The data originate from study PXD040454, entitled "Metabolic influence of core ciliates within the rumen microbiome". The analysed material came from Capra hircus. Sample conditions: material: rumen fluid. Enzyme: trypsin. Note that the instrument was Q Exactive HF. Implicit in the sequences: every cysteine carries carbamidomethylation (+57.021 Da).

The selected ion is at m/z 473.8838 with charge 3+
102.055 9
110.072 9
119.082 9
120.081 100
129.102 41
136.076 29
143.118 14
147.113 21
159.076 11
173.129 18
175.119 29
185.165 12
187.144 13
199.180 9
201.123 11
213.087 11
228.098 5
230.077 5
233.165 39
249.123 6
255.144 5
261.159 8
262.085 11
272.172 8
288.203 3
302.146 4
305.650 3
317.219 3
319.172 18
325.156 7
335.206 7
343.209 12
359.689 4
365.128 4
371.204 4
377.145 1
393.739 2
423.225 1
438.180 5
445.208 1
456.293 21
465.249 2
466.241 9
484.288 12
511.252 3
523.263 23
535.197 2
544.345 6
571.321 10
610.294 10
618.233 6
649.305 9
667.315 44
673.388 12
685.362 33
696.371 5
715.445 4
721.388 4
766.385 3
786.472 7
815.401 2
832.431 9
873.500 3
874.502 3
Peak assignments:
| m/z | ion |
|---|---|
| 120.081 | immonium F |
| 175.119 | y1 |
| 262.085 | b2 |
| 302.146 | y3-NH3 |
| 305.650 | y6(2+) |
| 319.172 | y3 |
| 325.156 | y7-H2O(2+) |
| 365.128 | int. CGF |
| 466.241 | y4 |
| 523.263 | y5 |
| 535.197 | b5-H2O |
| 610.294 | y6 |
| 649.305 | y7-H2O |
| 667.315 | y7 |
| 766.385 | y8 |
Interpretation: TCGFSTVGSGFGSR (prob. 99%)
Modified residues: only the fixed ones
Formula: C59H90N18O21S
Monoisotopic mass: 1418.6249 Da
Bond coverage: 8 of 13
Neutral mass: 1418.630 Da
Order taken from the database: T1-C2, G3-T6, G12-S13